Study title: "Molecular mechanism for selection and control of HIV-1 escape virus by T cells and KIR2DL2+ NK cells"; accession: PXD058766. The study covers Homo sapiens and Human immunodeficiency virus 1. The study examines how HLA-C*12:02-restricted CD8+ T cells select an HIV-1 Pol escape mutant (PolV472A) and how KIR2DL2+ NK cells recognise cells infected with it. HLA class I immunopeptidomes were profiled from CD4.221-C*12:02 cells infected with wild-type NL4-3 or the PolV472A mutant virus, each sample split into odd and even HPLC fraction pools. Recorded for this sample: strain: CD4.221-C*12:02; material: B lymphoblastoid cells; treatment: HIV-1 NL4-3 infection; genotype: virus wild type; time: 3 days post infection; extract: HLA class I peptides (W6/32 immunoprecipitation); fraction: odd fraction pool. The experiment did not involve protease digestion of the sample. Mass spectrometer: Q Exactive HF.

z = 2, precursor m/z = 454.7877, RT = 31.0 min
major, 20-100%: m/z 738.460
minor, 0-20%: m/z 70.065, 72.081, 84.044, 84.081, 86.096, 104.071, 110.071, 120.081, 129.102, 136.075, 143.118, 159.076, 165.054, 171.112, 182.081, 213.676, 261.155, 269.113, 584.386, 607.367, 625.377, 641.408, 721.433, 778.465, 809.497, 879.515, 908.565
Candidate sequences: {"VAPGKRPAL": "98%"}
Modified residues: none
Molecular formula: C41H73N13O10
Error: +0.6 ppm
Intensity explained: 80%
Backbone bonds with an ion: 4 of 8
Protein match: Centriolar and ciliogenesis-associated protein HYLS1 (HYLS1, Q96M11)
Protein's organism: Homo sapiens
Order taken from the database: K5-L9
Annotated peaks: 584.386 y5 | 641.408 y6 | 738.460 y7 | 809.497 y8 | 171.112 b2 | 721.433 y7-17 | 143.118 a2 | 908.565 parent | 607.367 internal PGKRPA | 70.065 Imm-P | 72.081 Imm-V | 84.081 Imm-K-17 | 86.096 Imm-L/I